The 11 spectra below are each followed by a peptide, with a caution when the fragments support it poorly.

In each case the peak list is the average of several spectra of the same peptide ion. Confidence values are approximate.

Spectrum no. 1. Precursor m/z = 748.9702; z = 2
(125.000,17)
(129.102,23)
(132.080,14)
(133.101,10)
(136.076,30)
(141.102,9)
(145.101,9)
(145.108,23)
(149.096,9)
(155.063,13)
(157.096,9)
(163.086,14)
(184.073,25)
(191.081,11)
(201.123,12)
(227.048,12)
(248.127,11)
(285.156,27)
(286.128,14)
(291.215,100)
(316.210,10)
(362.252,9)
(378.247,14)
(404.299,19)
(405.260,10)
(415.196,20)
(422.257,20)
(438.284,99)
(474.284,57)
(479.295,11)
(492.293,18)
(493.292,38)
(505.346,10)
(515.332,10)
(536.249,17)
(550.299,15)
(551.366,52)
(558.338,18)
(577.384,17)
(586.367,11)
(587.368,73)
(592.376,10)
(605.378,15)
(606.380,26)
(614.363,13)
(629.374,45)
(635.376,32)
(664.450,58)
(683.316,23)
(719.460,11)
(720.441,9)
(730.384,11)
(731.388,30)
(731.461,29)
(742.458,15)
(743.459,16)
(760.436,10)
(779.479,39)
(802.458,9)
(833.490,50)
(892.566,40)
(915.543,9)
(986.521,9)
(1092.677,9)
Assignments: cleaved tag at 145.108, SL internal at 201.123, y1+ at 291.215, b2+ at 405.260, y2+ at 438.284, b3-H2O+ at 474.284, b3+ at 492.293, y3+ at 551.366, a4+ at 577.384, b4-H2O+ at 587.368, b4+ at 605.378, y4+ at 664.450, y5+ at 779.479, b6+ at 833.490, y6+ at 892.566, y8+ at 1092.677
Plausible peptides: {"[iTRAQ4plex]-LFSLIDLLFK[iTRAQ4plex]": "firm"}

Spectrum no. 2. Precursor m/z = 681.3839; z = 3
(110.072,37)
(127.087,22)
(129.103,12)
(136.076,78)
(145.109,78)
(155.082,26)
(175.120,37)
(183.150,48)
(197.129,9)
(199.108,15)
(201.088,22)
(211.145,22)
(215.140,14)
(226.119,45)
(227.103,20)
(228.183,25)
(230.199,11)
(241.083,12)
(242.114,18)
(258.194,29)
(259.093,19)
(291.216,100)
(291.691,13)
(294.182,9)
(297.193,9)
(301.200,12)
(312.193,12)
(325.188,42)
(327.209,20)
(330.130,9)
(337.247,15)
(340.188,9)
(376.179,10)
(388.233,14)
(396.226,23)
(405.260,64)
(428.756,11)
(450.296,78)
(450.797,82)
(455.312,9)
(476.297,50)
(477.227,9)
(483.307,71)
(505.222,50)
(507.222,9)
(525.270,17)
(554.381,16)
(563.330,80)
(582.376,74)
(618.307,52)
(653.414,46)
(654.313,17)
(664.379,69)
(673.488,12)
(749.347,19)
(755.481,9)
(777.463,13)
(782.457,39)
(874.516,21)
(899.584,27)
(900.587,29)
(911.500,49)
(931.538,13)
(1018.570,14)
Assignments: GP-CO internal at 127.087, cleaved tag at 145.109, GP internal at 155.082, PL-CO internal at 183.150, LT-H2O internal at 197.129, AE internal at 201.088, PL internal at 211.145, LT internal at 215.140, PQ internal at 226.119, a1+ at 230.199, EE-H2O internal at 241.083, SGP internal at 242.114, b1+ at 258.194, EE internal at 259.093, y1+ at 291.216, PLT-H2O internal at 294.182, PLT internal at 312.193, PQV internal at 325.188, AEE internal at 330.130, y2-NH3+ at 388.233, PQVA internal at 396.226, y2+ at 405.260, y7-H2O++ at 428.756, a3+ at 455.312, y3+ at 476.297, b3+ at 483.307, PQVAE internal at 525.270, a4+ at 554.381, y4+ at 563.330, b4+ at 582.376, b5+ at 653.414, PQVAEE internal at 654.313, y5+ at 664.379, y6+ at 777.463, b6+ at 782.457, y7+ at 874.516, b7+ at 911.500, y8+ at 931.538, y9+ at 1018.570
Plausible peptides: {"[iTRAQ4plex]-LPQVAEEISGPLTSANK[iTRAQ4plex]": "firm"}

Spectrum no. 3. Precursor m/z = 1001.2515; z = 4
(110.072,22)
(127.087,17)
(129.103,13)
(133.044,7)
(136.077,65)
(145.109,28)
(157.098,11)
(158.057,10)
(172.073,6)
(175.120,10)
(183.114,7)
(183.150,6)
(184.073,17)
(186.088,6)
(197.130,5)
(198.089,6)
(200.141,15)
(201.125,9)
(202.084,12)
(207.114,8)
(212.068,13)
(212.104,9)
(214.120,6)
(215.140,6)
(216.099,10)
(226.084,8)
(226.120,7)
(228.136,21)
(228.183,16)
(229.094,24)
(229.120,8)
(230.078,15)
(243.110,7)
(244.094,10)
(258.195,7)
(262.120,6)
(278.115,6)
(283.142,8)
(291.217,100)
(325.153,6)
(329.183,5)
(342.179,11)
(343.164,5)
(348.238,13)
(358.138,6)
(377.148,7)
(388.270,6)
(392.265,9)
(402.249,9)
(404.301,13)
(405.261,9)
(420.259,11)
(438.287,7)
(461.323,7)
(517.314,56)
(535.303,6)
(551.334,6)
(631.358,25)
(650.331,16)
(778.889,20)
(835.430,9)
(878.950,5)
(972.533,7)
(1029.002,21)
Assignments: immonium Y at 136.077, cleaved tag at 145.109, IS-H2O internal at 183.114, AN internal at 186.088, IN-CO internal at 200.141, IS internal at 201.125, ND-CO internal at 202.084, NP internal at 212.104, DQ-CO internal at 216.099, IN internal at 228.136, NN internal at 229.094, DI internal at 229.120, ND internal at 230.078, QN internal at 243.110, DQ internal at 244.094, b1+ at 258.195, FN internal at 262.120, NY internal at 278.115, y1+ at 291.217, LNN internal at 342.179, NDI internal at 343.164, DQN internal at 358.138, FND internal at 377.148, y2-H2O+ at 402.249, y2+ at 420.259, y3+ at 517.314, b3+ at 535.303, y4+ at 631.358, b4+ at 650.331, b10++ at 778.889, b11++ at 835.430, b12++ at 878.950, y7+ at 972.533, b15++ at 1029.002
Plausible peptides: {"[iTRAQ4plex]-INYDQNYNK[iTRAQ4plex]DISANDINASFNDVLNNINPEK[iTRAQ4plex]": "good"}

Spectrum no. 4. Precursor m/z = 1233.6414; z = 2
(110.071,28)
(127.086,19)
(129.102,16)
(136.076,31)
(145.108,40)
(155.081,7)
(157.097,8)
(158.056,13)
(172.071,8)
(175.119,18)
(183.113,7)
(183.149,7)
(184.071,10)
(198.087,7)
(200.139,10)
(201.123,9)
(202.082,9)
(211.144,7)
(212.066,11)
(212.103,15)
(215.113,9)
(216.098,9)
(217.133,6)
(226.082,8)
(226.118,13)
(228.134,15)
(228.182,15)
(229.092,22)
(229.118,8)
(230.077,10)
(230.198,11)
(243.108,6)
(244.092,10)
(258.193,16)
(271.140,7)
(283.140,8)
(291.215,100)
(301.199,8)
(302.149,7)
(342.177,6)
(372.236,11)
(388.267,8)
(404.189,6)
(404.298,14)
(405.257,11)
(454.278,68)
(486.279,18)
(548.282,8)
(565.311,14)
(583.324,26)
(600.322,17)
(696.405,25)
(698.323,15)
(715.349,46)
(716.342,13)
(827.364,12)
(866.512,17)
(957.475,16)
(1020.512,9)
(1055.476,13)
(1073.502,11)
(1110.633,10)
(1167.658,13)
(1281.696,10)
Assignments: GP-CO internal at 127.086, immonium Y at 136.076, cleaved tag at 145.108, GP internal at 155.081, NG internal at 172.071, IN-CO internal at 200.139, ID-CO internal at 201.123, ND-CO internal at 202.082, IN internal at 228.134, NN internal at 229.092, ID internal at 229.118, ND internal at 230.077, a1+ at 230.198, b1+ at 258.193, y1+ at 291.215, GPF internal at 302.149, b2+ at 372.236, y2+ at 454.278, b3+ at 486.279, y3-H2O+ at 565.311, y3+ at 583.324, b4+ at 600.322, y4+ at 696.405, b5-NH3+ at 698.323, b5+ at 715.349, b5+ 13C at 716.342, b6-NH3+ at 827.364, y6+ at 866.512, b7+ at 957.475, b8-NH3+ at 1055.476, y8+ at 1110.633, y9+ at 1167.658, y10+ at 1281.696
Plausible peptides: {"[iTRAQ4plex]-LNNNDEIDINGPFGLLEYK[iTRAQ4plex]": "firm"}

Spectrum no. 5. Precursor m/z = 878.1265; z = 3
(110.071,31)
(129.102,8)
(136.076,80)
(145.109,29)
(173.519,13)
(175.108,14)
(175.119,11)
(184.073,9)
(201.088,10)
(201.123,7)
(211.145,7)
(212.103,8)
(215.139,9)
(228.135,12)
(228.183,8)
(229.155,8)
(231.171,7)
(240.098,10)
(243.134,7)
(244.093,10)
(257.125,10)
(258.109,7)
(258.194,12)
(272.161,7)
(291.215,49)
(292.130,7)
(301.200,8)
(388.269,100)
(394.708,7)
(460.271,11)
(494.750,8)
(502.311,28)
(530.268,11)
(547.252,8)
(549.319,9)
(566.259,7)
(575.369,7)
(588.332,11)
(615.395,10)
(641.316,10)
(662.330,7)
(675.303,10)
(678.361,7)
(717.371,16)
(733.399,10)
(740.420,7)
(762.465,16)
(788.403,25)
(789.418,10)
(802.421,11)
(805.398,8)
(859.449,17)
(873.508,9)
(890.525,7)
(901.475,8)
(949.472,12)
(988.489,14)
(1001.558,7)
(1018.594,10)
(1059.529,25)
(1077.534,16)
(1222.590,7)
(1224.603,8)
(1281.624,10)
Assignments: immonium Y at 136.076, cleaved tag at 145.109, NP internal at 212.103, VQ internal at 228.135, EQ-H2O internal at 240.098, QQ internal at 257.125, EQ internal at 258.109, b1+ at 258.194, y1+ at 291.215, FSG internal at 292.130, y2+ at 388.269, y3+ at 502.311, b4+ at 549.319, y4+ at 615.395, b6+ at 733.399, y5+ at 762.465, b7-H2O+ at 802.421, y6+ at 890.525, b8+ at 949.472, y7-NH3+ at 1001.558, b9-H2O+ at 1059.529, b9+ at 1077.534, b10+ at 1224.603, b11+ at 1281.624
Plausible peptides: {"[iTRAQ4plex]-IFSGPSSEQFGYAVQQFINPK[iTRAQ4plex]": "firm"}

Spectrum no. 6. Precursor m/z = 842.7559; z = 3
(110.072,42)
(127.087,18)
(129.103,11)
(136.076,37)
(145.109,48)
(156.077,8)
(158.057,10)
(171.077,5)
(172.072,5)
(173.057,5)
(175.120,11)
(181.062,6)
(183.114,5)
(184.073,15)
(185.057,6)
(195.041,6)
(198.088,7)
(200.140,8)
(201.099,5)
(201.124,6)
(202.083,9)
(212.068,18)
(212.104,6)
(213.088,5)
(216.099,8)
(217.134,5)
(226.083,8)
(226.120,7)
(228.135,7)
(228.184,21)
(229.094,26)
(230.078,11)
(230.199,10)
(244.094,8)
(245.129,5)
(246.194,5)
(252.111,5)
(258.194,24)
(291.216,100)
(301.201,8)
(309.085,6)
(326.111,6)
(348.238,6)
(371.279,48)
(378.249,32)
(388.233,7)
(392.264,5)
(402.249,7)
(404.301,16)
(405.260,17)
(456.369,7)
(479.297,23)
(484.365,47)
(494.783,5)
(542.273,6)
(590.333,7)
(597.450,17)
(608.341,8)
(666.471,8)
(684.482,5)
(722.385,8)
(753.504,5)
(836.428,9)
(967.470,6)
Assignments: cleaved tag at 145.109, LS-H2O internal at 183.114, NN-CO internal at 201.099, LS internal at 201.124, NE-CO internal at 216.099, NE-H2O internal at 226.083, NN internal at 229.094, a1+ at 230.199, NE internal at 244.094, b1+ at 258.194, y1+ at 291.216, b2+ at 371.279, y2+ at 378.249, a3+ at 456.369, y3+ at 479.297, b3+ at 484.365, y4-H2O+ at 590.333, b4+ at 597.450, y4+ at 608.341, b5-H2O+ at 666.471, b5+ at 684.482, y5+ at 722.385, b6-H2O+ at 753.504, y6+ at 836.428, y7+ at 967.470
Plausible peptides: {"[iTRAQ4plex]-IIILSSANNNM[Oxidation]NNMNNETSK[iTRAQ4plex]": "fair", "[iTRAQ4plex]-IIILSSANNNMNNM[Oxidation]NNETSK[iTRAQ4plex]": "speculative"}
Positional isomers that this scan does not fully resolve.

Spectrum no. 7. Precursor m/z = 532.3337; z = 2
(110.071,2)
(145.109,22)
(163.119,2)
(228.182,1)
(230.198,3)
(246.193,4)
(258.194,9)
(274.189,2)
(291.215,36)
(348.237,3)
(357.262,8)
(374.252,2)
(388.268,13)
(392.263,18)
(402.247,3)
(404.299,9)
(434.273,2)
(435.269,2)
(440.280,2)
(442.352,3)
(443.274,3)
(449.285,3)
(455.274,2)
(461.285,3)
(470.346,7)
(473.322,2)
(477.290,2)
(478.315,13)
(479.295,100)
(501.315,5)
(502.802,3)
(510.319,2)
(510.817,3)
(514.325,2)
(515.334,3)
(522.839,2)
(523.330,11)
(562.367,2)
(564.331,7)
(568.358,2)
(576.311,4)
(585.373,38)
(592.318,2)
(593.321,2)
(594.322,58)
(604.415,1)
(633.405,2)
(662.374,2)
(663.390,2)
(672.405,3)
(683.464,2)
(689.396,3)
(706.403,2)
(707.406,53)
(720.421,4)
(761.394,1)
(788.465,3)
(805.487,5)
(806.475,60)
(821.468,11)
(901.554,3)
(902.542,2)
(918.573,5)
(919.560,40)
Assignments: cleaved tag at 145.109, a1+ at 230.198, b1+ at 258.194, y1-NH3+ at 274.189, y1+ at 291.215, b2+ at 357.262, y2-H2O+ at 374.252, y2+ at 392.263, a3+ at 442.352, y3-H2O+ at 461.285, b3+ at 470.346, y3+ at 479.295, p-H2O++ at 523.330, y4-H2O+ at 576.311, b4+ at 585.373, y4+ at 594.322, b5+ at 672.405, y5-H2O+ at 689.396, y5+ at 707.406, y6-H2O+ at 788.465, y6+ at 806.475
Plausible peptides: {"[iTRAQ4plex]-IVLDSTK[iTRAQ4plex]": "firm"}

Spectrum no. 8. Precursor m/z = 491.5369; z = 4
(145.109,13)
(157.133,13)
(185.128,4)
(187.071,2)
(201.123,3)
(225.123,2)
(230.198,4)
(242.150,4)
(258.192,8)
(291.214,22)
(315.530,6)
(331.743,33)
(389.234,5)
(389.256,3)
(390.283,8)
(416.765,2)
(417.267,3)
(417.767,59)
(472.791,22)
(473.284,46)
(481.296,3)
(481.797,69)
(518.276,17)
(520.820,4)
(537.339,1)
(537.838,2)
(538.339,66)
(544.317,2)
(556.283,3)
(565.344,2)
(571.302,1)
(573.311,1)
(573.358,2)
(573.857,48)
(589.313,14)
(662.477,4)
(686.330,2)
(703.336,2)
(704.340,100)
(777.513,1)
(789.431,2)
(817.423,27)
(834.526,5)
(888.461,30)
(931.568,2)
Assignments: cleaved tag at 145.109, IA-CO internal at 157.133, IA internal at 185.128, AD internal at 187.071, a1+ at 230.198, IQ internal at 242.150, b1+ at 258.192, y1+ at 291.214, y3++ at 331.743, b2+ at 389.234, y4++ at 389.256, y2+ at 390.283, y5++ at 417.767, y6-H2O++ at 472.791, y6-NH3++ at 473.284, y6++ at 481.797, b3+ at 518.276, y7++ at 538.339, GDK[iTRAQ4plex]V internal at 544.317, y8-NH3++ at 565.344, b4-H2O+ at 571.302, QGDK[iTRAQ4plex] internal at 573.311, y8++ at 573.857, b4+ at 589.313, y3+ at 662.477, b5-H2O+ at 686.330, b5+ at 704.340, y4+ at 777.513, a6+ at 789.431, b6+ at 817.423, y5+ at 834.526, b7+ at 888.461
Plausible peptides: {"[iTRAQ4plex]-LMEADIAIQGDK[iTRAQ4plex]VK[iTRAQ4plex]": "firm"}

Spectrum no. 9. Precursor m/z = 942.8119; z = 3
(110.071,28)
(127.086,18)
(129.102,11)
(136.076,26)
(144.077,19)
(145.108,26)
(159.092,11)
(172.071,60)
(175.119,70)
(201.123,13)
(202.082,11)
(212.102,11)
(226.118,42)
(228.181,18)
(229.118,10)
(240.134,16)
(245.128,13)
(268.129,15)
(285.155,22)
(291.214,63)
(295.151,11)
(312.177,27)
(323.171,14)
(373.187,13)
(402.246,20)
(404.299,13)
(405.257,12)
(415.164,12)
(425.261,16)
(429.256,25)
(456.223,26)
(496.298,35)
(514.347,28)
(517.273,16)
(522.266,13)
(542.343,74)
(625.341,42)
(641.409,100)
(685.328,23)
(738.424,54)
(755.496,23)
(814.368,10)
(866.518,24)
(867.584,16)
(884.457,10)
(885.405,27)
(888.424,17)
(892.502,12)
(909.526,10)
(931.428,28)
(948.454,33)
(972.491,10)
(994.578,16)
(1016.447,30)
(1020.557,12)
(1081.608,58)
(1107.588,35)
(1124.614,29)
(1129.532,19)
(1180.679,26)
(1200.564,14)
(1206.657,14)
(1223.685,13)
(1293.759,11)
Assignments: immonium Y at 136.076, cleaved tag at 145.108, y1+ at 175.119, NGL internal at 285.155, b3+ at 429.256, a4+ at 514.347, y4+ at 522.266, b4+ at 542.343, b5+ at 641.409, y5+ at 685.328, y6+ at 814.368, b7+ at 867.584, y7+ at 885.405, y8+ at 1016.447, y9+ at 1129.532, y10+ at 1200.564
Plausible peptides: {"[iTRAQ4plex]-LNGLVIIGGDGSNSNAALMAEYFAER": "good"}

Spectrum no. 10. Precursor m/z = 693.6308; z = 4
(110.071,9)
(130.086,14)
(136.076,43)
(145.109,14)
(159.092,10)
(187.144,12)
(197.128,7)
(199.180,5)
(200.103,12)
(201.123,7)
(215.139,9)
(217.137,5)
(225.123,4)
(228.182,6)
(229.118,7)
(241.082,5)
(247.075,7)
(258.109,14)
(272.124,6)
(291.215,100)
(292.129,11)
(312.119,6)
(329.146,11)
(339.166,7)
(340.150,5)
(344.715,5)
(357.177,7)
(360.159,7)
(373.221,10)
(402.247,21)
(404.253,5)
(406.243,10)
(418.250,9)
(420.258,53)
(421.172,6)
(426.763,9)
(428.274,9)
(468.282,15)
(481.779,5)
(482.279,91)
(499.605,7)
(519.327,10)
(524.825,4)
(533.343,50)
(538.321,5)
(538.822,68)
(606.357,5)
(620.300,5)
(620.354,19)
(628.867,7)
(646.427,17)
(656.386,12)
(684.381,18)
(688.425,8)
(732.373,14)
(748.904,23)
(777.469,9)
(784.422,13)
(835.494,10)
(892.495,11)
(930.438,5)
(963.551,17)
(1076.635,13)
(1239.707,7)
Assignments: immonium Y at 136.076, cleaved tag at 145.109, AQ internal at 200.103, LD-CO internal at 201.123, LD internal at 229.118, DM internal at 247.075, QE internal at 258.109, AEA internal at 272.124, y1+ at 291.215, YQ internal at 292.129, QEA internal at 329.146, b4++ at 344.715, QLD internal at 357.177, LDM internal at 360.159, y2-H2O+ at 402.247, b5++ at 418.250, y2+ at 420.258, YQE internal at 421.172, b6++ at 482.279, y3+ at 533.343, b7++ at 538.822, b8++ at 620.354, y4+ at 646.427, b9++ at 684.381, b4+ at 688.425, b10++ at 748.904, y5+ at 777.469, b11++ at 784.422, b5+ at 835.494, y6+ at 892.495, b6+ at 963.551, b7+ at 1076.635, b8+ at 1239.707
Plausible peptides: {"[iTRAQ4plex]-K[iTRAQ4plex]AEAFQLYQEAAQLDMLLEK[iTRAQ4plex]": "firm"}

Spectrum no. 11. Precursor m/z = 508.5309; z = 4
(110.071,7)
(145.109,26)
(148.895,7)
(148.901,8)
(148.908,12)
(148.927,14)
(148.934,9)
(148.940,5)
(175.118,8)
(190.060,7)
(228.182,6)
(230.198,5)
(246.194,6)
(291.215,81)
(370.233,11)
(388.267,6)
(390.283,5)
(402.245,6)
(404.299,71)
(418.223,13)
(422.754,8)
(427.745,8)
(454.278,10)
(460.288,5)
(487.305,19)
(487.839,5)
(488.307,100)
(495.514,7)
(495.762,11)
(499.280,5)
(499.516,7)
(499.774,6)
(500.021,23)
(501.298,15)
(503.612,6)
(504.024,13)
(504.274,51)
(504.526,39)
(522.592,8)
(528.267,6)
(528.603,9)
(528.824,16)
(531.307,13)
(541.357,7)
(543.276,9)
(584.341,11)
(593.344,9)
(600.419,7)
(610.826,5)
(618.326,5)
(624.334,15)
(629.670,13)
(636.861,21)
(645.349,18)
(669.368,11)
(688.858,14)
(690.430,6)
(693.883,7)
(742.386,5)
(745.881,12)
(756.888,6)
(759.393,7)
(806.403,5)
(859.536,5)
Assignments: immonium H at 110.071, cleaved tag at 145.109, a1+ at 230.198, y1+ at 291.215, EK[iTRAQ4plex] internal at 402.245, y2+ at 404.299, b2+ at 418.223, p-H2O++++ at 504.024, p-NH3++++ at 504.274, p-NH3++++ 13C at 504.526, y6++ at 528.824, b3+ at 531.307, y3+ at 541.357, b11+++ at 543.276, y7-H2O++ at 584.341, y7++ at 593.344, SEK[iTRAQ4plex]E internal at 618.326, b8++ at 624.334, y8++ at 636.861, b4+ at 645.349, b9++ at 688.858, y9++ at 693.883, b10++ at 745.881, b5+ at 759.393
Plausible peptides: {"[iTRAQ4plex]-IC[Carbamidomethyl]INNSEK[iTRAQ4plex]ENHLK[iTRAQ4plex]": "firm"}

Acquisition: The sample analysed here came from Plasmodium falciparum. Note that fragmentation was by HCD.